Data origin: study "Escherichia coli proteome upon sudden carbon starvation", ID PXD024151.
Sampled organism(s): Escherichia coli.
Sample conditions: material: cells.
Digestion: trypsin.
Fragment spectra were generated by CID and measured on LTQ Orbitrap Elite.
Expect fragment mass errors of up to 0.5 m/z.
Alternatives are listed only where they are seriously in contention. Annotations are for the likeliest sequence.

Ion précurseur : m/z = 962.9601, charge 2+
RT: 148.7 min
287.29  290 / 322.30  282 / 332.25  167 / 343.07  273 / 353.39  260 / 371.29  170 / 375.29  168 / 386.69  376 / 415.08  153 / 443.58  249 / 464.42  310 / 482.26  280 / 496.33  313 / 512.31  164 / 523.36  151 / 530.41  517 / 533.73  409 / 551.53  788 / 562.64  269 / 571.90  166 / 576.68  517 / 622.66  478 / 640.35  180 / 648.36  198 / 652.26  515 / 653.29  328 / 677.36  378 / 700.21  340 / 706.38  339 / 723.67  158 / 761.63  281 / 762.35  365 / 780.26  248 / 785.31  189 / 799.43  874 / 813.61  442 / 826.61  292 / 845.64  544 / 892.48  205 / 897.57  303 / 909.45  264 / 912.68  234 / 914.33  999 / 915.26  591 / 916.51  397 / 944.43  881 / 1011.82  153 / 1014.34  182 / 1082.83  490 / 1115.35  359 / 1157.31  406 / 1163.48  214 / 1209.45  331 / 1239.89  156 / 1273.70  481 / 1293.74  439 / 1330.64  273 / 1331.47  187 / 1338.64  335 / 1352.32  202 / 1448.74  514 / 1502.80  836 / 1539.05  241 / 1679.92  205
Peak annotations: 551.53 y5; 652.26 y6; 799.43 y7; 914.33 y8; 1330.64 y12; 482.26 b5; 813.61 b8; 912.68 b9; 1011.82 b10; 1273.70 b12; 1502.80 b15; 648.36 b7-H2O; 353.39 a4; 785.31 a8; 915.26 y8 13C; 1331.47 y12 13C
Likeliest peptide: (-17.03)-QPDGTIAFVVDFTGAEM(+15.99)K [0.99]
PTMs: cyclisation to pyroglutamate on the N-terminus and oxidation on M17
Formula: C86H129N19O29S
Intensity explained: 33%
Protein match: Glucans biosynthesis protein G (mdoG, P67556)
Precursor neutral mass: 1923.906 Da
Order taken from the database: Q1-T5, A7-F8, G14-A15, E16-K18